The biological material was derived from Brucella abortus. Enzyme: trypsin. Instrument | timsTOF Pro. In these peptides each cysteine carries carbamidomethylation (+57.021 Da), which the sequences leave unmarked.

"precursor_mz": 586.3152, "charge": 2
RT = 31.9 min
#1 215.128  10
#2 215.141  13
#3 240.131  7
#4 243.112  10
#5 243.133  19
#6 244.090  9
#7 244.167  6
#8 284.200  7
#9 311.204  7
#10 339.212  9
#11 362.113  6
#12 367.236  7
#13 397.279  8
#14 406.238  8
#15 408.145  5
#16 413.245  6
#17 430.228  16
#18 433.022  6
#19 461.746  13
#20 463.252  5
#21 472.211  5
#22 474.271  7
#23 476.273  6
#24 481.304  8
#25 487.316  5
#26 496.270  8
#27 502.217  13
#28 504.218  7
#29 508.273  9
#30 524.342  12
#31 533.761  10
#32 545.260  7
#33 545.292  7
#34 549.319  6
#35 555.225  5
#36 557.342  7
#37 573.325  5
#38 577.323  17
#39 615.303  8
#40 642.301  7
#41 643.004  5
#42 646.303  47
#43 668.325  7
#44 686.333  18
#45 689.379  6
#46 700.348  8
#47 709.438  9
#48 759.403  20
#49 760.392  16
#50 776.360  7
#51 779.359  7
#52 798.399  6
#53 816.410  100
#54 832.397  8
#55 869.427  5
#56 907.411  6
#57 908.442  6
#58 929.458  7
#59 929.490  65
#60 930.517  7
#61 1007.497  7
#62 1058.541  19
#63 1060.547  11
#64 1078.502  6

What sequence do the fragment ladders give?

The precursor appears at m/z 586.3152 with charge 2+; its neutral mass is 1170.616 Da.

y series read C-terminus first; origin at water plus a proton (19.018):
y2 244.167: +225.149 = tentatively K + P, order unknown
y? 430.228: +186.061 = tentatively W, or A + D, or E + G, order unknown
y? 545.260: +115.032 = D
y? 646.303: +101.043 = T
y? 759.403: +113.100 = L/I
y? 816.410: +57.007 = G
y? 929.490: +113.080 = L/I
y? 1058.541: +129.051 = E
MH+ - last y ion: 113.08 = L/I

b series from the N-terminal end, starting value H+ (1.007):
b2 243.133: +242.126 = tentatively E + L/I, or K + N, order unknown
b4 413.245: +170.112 = tentatively A + V, or G + L/I, order unknown

Reading, N- to C-terminus: LELGLTD[186.061][225.149] (unresolved stretches are given as masses). Leu and Ile weigh the same, so both are written L.

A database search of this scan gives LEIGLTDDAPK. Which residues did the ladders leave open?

186.061: DA, 186.064 by calculation
225.149: PK, 225.148 by calculation
The whole peptide comes to 1170.613 Da, against 1170.616 measured.

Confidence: firm
Annotation: a2 = 215.141 | b2 = 243.133 | y2 = 244.167 | b4 = 413.245 | y4 = 430.228 | y5 = 545.260 | y6 = 646.303 | y7 = 759.403 | y8-H2O = 798.399 | y8 = 816.410 | y9 = 929.490 | b10-H2O = 1007.497 | y10 = 1058.541